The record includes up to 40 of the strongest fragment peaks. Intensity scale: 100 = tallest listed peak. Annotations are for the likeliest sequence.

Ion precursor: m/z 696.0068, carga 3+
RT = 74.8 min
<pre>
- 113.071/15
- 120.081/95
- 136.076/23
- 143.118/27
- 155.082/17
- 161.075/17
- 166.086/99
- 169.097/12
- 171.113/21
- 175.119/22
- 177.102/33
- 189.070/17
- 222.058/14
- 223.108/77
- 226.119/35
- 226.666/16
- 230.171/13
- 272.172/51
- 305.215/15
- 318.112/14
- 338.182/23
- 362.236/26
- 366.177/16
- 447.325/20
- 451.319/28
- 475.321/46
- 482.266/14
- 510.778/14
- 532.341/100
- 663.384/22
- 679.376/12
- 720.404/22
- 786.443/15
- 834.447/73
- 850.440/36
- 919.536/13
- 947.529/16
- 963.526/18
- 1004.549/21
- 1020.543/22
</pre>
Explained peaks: 166.086 -> y1, 223.108 -> y2, 362.236 -> b1, 475.321 -> b2, 532.341 -> b3, 679.376 -> b4, 850.440 -> b6, 963.526 -> b7, 1020.543 -> b8, 786.443 -> b6-CH4SO, 447.325 -> a2, 143.118 -> int. IG-CO, 155.082 -> int. GP, 161.075 -> int. GM-CO, 169.097 -> int. PA, 171.113 -> int. IG, 189.070 -> int. GM, 226.119 -> int. GPA, 318.112 -> int. GME, 120.081 -> F immonium, 305.215 -> tag ion
Top candidate: [+304.2071]-GIGM[+15.9949]GNIGPAGMGMEGIGF
Match probability: 40%
Other candidates: [+304.2071]-GIGMGNIGPAGMGM[+15.9949]EGIGF (30%); [+304.2071]-GIGMGNIGPAGM[+15.9949]GMEGIGF (30%)
Protein: Heterogeneous nuclear ribonucleoprotein M (HNRNPM, P52272); Position in protein: 323-341; Organism: Homo sapiens

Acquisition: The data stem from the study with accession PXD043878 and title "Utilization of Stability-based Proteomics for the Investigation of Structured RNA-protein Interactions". The sample derives from Homo sapiens. The sample: strain: LNCaP; material: nuclear lysate. Peptides were produced with trypsin as the protease. These are HCD spectra acquired on Orbitrap Exploris 480.